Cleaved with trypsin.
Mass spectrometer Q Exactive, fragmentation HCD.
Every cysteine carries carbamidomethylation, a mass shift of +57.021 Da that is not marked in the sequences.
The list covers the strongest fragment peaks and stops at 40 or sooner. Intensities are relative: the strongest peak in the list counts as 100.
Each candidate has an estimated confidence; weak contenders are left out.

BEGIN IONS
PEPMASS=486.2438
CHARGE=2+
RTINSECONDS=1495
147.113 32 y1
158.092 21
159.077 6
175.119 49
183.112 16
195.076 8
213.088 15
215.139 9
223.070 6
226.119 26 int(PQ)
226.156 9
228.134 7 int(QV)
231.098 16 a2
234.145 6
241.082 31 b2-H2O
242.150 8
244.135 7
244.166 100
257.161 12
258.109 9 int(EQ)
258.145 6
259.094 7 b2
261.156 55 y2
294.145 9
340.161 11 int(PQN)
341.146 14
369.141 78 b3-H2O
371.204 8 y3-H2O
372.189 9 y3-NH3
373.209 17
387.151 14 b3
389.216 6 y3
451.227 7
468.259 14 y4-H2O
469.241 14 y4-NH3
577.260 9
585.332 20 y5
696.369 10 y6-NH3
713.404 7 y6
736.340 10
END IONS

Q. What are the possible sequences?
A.
* EEQVPQNK (prob. 0.99)

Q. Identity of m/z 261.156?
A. m/z 261.156 is labelled y2, which refers to the last 2 residues (NK), charge 1+.

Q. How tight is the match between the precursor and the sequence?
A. The computed m/z is 486.2433; the error is therefore +1.1 ppm.